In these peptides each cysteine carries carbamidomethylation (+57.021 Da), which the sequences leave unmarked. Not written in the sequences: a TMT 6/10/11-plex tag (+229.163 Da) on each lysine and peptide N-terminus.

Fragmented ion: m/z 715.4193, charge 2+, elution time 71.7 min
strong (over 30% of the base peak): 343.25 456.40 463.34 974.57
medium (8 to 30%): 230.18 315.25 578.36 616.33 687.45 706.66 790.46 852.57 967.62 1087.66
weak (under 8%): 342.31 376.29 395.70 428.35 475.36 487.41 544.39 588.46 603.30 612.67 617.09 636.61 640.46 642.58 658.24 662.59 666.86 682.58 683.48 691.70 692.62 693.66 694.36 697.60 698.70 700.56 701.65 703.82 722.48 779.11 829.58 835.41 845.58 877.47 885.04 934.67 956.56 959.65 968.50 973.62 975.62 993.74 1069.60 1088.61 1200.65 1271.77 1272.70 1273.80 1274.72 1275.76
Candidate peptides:
  IIPSPDDSK (near certain, 99%)
Molecular formula: C58[13C]8H110N12[15N]2O20 | Intensity explained: 70% | Bonds covered: 7 of 8 | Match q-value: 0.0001 | Residues the ladder does not order: P5-D6
Peak assignments:
- 974.57: y7
- 456.40: b2
- 463.34: y2
- 343.25: b1
- 967.62: b7
- 1087.66: y8
- 578.36: y3
- 315.25: a1
- 706.66: p-H2O++
- 852.57: b6
- 790.46: y5
- 428.35: a2
- 640.46: b4
- 877.47: y6
- 544.39: y8++
- 376.29: y1
- 956.56: y7-H2O
- 975.62: y7 13C
- 968.50: b7 13C
- 1088.61: y8 13C

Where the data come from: Sample: Homo sapiens. The sample: run type: fraction series; strain: Jurkat; material: cells; health: T-cell acute lymphoblastic leukemia cell line; time: 4 hours; tmt channels: vehicle (DMSO) x3, ALV1 1 µM, ALV2 1 µM; fraction: 10. Protease for the digest: trypsin. MS2 spectra: CID, acquired on Orbitrap Fusion Lumos. Fragments were measured at unit resolution, so match them within 0.5 m/z.